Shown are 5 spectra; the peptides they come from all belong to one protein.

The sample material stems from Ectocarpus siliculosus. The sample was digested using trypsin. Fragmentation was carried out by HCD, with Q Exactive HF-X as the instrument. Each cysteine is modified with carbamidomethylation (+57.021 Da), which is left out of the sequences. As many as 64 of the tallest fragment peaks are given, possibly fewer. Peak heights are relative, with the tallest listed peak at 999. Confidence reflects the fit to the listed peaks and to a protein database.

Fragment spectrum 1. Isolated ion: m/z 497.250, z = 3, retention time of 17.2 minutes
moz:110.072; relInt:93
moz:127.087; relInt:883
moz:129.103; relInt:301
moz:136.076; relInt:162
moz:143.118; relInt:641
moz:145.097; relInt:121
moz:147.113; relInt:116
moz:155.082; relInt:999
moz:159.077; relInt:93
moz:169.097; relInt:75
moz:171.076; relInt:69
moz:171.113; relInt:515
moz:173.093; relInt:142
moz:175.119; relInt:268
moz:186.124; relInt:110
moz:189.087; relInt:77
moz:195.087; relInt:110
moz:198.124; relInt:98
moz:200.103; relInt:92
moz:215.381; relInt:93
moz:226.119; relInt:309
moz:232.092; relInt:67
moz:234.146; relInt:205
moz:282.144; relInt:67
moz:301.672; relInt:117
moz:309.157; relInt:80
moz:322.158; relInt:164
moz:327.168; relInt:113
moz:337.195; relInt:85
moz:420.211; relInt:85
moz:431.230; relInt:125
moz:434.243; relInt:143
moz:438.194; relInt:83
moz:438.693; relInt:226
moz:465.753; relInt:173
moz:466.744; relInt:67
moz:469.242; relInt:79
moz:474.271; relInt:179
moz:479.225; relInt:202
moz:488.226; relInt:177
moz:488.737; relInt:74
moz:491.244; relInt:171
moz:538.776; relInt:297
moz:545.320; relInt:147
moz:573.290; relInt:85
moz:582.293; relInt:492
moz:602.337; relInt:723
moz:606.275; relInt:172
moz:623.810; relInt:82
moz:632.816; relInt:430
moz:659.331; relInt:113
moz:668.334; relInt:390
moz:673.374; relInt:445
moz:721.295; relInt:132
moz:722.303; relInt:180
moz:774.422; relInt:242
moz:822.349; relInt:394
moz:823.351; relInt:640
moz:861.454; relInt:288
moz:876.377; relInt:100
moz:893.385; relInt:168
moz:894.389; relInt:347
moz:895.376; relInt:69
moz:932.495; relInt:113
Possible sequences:
- GPATSGSASTAGAGNRK 99%
Peak annotations: a2 at 127.09, y1-H2O at 129.10, internal-AT-CO at 145.10, y1 at 147.11, b2 at 155.08, internal-SA at 159.08, internal-PA at 169.10, internal-TS-H2O at 171.08, internal-AT at 173.09, internal-TS at 189.09, a3 at 198.12, internal-AGA at 200.10, b3 at 226.12, internal-SGS at 232.09, y6^2 at 301.67, b4-H2O at 309.16, b4 at 327.17, y7^2 at 337.20, y9^2 at 431.23, y10^2 at 466.74, parent-H2O^3 at 491.24, y12^2 at 538.78, y5 at 545.32, y13-H2O^2 at 573.29, y13^2 at 582.29, y6 at 602.34, y14-H2O^2 at 623.81, y14^2 at 632.82, y15-H2O^2 at 659.33, y15^2 at 668.33, y7 at 673.37, y8 at 774.42, y9 at 861.45, y10 at 932.50

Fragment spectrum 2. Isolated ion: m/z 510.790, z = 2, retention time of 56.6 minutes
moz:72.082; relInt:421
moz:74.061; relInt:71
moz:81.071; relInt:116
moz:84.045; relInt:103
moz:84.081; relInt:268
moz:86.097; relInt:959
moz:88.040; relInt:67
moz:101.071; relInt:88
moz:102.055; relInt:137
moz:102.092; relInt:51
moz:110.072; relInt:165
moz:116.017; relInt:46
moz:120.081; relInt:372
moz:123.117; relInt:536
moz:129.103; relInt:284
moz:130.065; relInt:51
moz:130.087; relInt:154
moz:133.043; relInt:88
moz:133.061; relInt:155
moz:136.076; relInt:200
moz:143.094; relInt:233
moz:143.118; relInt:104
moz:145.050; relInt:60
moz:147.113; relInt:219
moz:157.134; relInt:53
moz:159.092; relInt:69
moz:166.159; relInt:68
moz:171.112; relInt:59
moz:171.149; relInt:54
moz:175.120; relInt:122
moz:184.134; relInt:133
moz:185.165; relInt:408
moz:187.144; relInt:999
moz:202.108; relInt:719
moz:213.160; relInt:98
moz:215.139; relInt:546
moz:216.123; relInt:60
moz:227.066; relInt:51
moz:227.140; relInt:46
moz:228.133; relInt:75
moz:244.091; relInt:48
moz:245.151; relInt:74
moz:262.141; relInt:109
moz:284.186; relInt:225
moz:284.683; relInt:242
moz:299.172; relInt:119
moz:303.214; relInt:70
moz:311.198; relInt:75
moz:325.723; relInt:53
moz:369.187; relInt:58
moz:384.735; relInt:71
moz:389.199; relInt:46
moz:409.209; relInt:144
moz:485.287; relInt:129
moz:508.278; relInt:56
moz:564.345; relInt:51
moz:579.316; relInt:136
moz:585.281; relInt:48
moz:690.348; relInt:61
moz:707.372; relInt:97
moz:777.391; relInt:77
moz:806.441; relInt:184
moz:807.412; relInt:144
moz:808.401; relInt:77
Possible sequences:
- TLVQAVFDK 99%
Peak annotations: imm V at 72.08, a1 at 74.06, imm Q-NH3 at 84.05, imm K-NH3 at 84.08, imm L/I at 86.10, imm D at 88.04, imm Q at 101.07, imm F at 120.08, y1-H2O at 129.10, y1-NH3 at 130.09, internal-AV-CO at 143.12, y1 at 147.11, internal-AV at 171.11, internal-LV-CO at 185.17, a2 at 187.14, internal-LV at 213.16, b2 at 215.14, internal-VQ at 228.13, y2 at 262.14, internal-VQA at 299.17, y3 at 409.21, y4 at 508.28, y5 at 579.32, y6-NH3 at 690.35, y6 at 707.37, y7 at 806.44

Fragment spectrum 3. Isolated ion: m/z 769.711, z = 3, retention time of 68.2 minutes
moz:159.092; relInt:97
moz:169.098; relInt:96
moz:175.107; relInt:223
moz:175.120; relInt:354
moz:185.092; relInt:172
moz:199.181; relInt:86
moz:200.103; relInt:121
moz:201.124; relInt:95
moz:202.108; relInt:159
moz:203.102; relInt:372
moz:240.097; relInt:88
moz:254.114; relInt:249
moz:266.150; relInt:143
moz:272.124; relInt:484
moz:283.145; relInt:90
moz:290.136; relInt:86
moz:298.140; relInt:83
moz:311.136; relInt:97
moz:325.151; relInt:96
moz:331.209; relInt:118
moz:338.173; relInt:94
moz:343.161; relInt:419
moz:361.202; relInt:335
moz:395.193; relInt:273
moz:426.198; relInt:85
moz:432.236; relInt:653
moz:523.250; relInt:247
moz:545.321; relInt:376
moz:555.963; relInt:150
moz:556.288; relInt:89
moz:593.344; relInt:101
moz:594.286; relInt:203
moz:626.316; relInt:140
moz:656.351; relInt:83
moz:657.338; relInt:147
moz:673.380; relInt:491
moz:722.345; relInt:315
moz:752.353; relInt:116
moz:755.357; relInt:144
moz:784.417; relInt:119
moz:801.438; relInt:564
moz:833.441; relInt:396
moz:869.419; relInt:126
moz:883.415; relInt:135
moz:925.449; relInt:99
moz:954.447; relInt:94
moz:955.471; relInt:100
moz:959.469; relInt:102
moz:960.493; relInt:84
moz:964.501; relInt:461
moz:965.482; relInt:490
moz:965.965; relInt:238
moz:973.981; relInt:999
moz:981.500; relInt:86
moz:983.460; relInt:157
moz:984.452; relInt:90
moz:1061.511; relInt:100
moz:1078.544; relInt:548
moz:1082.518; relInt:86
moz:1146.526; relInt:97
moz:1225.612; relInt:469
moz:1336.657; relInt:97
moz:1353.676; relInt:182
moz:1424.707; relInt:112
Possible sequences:
- TTSAPPAEQAQFNYQQIAWR 99%
Peak annotations: imm W at 159.09, internal-AP at 169.10, a2 at 175.11, y1 at 175.12, b2-H2O at 185.09, internal-QA at 200.10, b2 at 203.10, internal-APP at 266.15, b3-H2O at 272.12, b3 at 290.14, internal-PAE at 298.14, b4-H2O at 343.16, y2 at 361.20, internal-PPAE at 395.19, internal-PAEQ at 426.20, y3 at 432.24, internal-PPAEQ at 523.25, y4 at 545.32, internal-PPAEQA at 594.29, b7 at 626.32, y5-NH3 at 656.35, y5 at 673.38, b8 at 755.36, y6-NH3 at 784.42, y6 at 801.44, b9 at 883.42, y15^2 at 925.45, b10 at 954.45, y7 at 964.50, y16^2 at 973.98, y8-NH3 at 1061.51, y8 at 1078.54, b11 at 1082.52, y9 at 1225.61, y10-NH3 at 1336.66, y10 at 1353.68, y11 at 1424.71

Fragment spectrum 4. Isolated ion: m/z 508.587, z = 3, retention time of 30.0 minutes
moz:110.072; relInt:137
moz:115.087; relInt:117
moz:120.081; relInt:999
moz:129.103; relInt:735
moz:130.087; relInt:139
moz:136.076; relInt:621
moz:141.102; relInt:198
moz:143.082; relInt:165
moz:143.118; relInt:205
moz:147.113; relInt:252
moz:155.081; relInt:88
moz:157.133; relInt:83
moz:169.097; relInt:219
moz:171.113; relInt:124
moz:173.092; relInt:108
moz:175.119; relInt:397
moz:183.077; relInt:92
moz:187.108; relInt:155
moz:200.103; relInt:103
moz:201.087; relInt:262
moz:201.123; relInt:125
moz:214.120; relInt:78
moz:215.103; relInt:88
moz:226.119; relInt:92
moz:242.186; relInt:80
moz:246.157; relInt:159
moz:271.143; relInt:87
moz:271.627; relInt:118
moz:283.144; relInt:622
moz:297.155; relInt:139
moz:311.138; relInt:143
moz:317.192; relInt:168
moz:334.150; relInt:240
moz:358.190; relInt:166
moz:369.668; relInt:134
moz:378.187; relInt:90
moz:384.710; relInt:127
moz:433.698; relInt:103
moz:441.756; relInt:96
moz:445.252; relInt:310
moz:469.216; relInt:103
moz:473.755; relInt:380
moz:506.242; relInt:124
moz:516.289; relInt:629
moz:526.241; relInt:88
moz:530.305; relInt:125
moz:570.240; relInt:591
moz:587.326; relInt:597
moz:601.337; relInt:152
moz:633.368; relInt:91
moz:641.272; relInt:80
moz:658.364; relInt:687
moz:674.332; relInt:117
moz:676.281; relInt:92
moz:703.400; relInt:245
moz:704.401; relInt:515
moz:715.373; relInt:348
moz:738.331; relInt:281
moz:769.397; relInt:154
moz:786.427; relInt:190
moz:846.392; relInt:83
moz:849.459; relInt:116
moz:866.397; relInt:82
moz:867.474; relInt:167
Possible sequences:
- KM(ox)M(ox)FPAQAAAQAAR 99%
Peak annotations: internal-AA-CO at 115.09, imm F at 120.08, internal-PA-CO at 141.10, internal-AA at 143.08, internal-PA at 169.10, y1 at 175.12, internal-AQ at 200.10, internal-AAA at 214.12, y2 at 246.16, internal-PAQ at 297.16, y3 at 317.19, b5^2 at 334.15, b6^2 at 369.67, b7^2 at 433.70, y4 at 445.25, b8^2 at 469.22, b4-CH4SO at 506.24, y5 at 516.29, b4 at 570.24, y6 at 587.33, y7 at 658.36, b6-CH4SO at 674.33, b6 at 738.33, y8-NH3 at 769.40, y8 at 786.43, b7 at 866.40

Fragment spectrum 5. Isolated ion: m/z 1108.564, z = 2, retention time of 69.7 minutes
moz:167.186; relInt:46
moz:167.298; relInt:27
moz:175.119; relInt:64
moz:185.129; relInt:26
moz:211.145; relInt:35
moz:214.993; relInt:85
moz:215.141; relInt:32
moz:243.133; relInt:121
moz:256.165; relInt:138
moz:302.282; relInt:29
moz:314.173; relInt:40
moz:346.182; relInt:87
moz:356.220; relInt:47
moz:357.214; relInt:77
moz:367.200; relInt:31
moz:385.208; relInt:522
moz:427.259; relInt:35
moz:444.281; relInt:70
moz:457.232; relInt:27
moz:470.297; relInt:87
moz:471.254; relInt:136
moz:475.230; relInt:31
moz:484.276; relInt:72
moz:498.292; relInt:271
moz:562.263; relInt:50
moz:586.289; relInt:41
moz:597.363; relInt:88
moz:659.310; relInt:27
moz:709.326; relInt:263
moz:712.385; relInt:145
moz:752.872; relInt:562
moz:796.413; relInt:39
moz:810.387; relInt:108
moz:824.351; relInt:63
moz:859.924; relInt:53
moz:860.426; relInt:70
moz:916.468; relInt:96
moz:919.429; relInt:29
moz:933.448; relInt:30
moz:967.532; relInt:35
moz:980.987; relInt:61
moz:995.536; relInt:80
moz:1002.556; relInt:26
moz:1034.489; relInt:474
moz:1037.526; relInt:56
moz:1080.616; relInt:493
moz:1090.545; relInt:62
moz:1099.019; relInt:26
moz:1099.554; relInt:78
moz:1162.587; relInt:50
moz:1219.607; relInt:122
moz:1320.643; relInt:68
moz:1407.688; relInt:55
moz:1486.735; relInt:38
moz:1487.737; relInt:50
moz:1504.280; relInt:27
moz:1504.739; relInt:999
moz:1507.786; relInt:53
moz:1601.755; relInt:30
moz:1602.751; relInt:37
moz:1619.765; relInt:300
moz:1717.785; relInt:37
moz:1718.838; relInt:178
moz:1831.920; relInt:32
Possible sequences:
- AALEIVDPSTGKPIDFSEGGGR 99%
Peak annotations: y1 at 175.12, internal-AL at 185.13, internal-PI at 211.15, internal-LE-CO at 215.14, internal-LE at 243.13, b3 at 256.17, internal-ALE at 314.17, y4 at 346.18, internal-LEI at 356.22, a4 at 357.21, b4-H2O at 367.20, b4 at 385.21, internal-EIVD at 457.23, a5 at 470.30, internal-PSTGK at 471.25, y5 at 475.23, b5 at 498.29, y6 at 562.26, b6 at 597.36, y7 at 709.33, b7 at 712.39, y15^2 at 752.87, y16^2 at 810.39, y8 at 824.35, y17^2 at 859.92, y17^2+i at 860.43, y18^2 at 916.47, y9-H2O at 919.43, y19^2 at 980.99, y10 at 1034.49, y20^2 at 1037.53, parent-H2O^2 at 1099.55, y11 at 1162.59, y12 at 1219.61, y13 at 1320.64, y14 at 1407.69, y15-H2O at 1486.74, y15-H2O+i at 1487.74, y15 at 1504.74, b15 at 1507.79, y16-H2O at 1601.76, y16-NH3 at 1602.75, y16 at 1619.77, y17 at 1718.84, y18 at 1831.92

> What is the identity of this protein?
MIF4G domain-containing protein (Esi_0383_0024, D7FZS3).

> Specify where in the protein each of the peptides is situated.
GPATSGSASTAGAGNRK (46-62), TTSAPPAEQAQFNYQQIAWR (131-150), AALEIVDPSTGKPIDFSEGGGR (410-431), KMMFPAQAAAQAAR (673-686), TLVQAVFDK (826-834).

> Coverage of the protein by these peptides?
Together they cover 82 out of 944 residues (9%).